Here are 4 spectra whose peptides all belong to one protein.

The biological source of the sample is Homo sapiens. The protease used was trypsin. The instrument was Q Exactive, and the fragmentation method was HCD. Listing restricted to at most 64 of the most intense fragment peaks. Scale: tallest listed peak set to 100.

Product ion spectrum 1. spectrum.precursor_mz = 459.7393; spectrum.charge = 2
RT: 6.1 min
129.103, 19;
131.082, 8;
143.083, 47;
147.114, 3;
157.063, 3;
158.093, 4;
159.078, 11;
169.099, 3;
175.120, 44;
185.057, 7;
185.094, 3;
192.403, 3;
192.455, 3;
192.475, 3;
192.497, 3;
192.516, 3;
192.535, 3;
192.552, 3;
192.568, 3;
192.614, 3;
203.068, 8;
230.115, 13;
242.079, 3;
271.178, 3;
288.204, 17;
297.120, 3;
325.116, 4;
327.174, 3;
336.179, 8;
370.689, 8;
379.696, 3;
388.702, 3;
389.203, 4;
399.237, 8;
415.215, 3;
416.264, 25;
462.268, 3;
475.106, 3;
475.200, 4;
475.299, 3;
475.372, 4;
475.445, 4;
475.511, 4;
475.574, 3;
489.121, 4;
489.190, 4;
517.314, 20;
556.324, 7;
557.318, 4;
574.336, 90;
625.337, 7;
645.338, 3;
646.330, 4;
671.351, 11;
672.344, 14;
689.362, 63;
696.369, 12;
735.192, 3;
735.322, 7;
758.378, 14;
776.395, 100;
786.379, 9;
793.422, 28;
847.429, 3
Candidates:
- AASN[+0.9840]GTQIR	99%
Fragment ions: y1+ 175.120, y2+ 288.204, y3+ 416.264, y4+ 517.314, y5+ 574.336, y6+ 689.362, y7+ 776.395, y7++ 388.702, y8+ 847.429, b2+ 143.083, b3+ 230.115, y1-NH3+ 158.093, y2-NH3+ 271.178, y3-NH3+ 399.237, y5-H2O+ 556.324, y6-H2O+ 671.351, y6-H2O++ 336.179, y7-H2O+ 758.378, y7-H2O++ 379.696, y8-H2O++ 415.215, int(AS-CO) 131.082, int(AS) 159.078, int(SN[+0.9840]-H2O) 185.057, int(SN[+0.9840]) 203.068

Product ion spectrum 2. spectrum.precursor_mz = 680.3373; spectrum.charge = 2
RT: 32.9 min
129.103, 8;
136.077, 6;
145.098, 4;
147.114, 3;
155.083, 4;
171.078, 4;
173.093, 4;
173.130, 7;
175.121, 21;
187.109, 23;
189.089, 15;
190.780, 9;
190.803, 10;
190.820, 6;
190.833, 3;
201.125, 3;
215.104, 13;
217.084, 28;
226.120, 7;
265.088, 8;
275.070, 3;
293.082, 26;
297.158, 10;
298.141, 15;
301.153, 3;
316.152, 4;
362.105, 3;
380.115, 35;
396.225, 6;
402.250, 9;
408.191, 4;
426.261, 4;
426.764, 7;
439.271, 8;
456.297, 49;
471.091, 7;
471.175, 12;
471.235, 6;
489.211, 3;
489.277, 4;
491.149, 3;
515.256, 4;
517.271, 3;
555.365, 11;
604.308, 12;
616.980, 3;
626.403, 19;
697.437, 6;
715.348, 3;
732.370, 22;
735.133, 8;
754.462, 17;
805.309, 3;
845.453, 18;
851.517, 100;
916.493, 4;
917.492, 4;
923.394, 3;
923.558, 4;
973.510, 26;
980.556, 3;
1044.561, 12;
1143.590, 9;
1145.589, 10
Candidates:
- SEM[+31.9898]EPGAAVPALR	90%
Fragment ions: y1+ 175.121, y4+ 456.297, y5+ 555.365, y6+ 626.403, y7+ 697.437, y8+ 754.462, y9+ 851.517, y9++ 426.261, y10+ 980.556, y11+ 1143.590, b2+ 217.084, b3+ 380.115, b8+ 805.309, y4-NH3+ 439.271, b3-H2O+ 362.105, b4-H2O+ 491.149, a2+ 189.089, int(PG) 155.083, int(PGA) 226.120, int(EM[+31.9898]-CO) 265.088, int(EM[+31.9898]-H2O) 275.070, int(EM[+31.9898]) 293.082, int(PGAA) 297.158, int(PGAAV) 396.225

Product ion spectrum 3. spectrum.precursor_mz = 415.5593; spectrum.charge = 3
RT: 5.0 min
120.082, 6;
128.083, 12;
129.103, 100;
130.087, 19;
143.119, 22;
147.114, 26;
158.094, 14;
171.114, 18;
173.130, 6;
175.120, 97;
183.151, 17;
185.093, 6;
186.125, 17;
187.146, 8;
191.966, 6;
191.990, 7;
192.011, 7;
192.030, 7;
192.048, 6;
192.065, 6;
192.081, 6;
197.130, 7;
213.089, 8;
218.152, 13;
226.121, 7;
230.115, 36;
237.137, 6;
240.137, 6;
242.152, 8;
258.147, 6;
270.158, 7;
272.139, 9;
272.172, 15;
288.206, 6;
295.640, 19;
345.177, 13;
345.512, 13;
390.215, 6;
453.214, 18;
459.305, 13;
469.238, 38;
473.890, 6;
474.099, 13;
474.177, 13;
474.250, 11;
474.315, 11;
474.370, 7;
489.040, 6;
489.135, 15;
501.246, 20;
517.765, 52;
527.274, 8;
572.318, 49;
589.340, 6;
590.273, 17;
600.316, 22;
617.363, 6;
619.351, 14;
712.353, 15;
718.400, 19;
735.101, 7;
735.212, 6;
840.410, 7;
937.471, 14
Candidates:
- LPPPQGQHSGAR	99%
Fragment ions: y1+ 175.120, y4+ 390.215, y5+ 527.274, y7+ 712.353, y8+ 840.410, y9+ 937.471, y9++ 469.238, y10++ 517.765, y10+++ 345.512, b7+ 718.400, y1-NH3+ 158.094, b6-H2O+ 572.318, a2+ 183.151

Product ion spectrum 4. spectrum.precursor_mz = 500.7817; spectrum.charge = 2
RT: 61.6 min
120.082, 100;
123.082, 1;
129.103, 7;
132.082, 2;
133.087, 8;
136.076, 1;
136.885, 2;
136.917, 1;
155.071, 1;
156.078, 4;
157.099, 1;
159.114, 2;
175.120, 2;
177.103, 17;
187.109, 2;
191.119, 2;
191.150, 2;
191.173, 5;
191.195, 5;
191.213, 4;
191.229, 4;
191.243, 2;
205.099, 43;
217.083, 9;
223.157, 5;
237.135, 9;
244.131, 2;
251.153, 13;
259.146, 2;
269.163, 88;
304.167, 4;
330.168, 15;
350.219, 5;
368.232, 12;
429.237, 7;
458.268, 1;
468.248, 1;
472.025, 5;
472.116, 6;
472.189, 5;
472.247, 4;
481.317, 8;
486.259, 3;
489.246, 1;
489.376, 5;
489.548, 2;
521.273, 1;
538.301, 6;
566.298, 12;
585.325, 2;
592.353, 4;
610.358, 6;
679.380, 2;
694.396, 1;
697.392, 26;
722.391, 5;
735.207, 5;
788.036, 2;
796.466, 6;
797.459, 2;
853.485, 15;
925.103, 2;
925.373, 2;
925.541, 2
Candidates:
- FGVSELVHL	99%
Fragment ions: y2+ 269.163, y3+ 368.232, y4+ 481.317, y5+ 610.358, y6+ 697.392, y7+ 796.466, y8+ 853.485, b2+ 205.099, b3+ 304.167, y2-H2O+ 251.153, y3-H2O+ 350.219, y5-H2O+ 592.353, y6-H2O+ 679.380, a2+ 177.103, int(GV-CO) 129.103, int(GV) 157.099, int(VS-CO) 159.114, int(VS) 187.109, int(SE) 217.083, int(VH) 237.135, int(GVS) 244.131, int(SEL) 330.168, int(VSEL) 429.237, immonium F 120.082

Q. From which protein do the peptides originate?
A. Structure-specific endonuclease subunit SLX4 (SLX4, Q8IY92).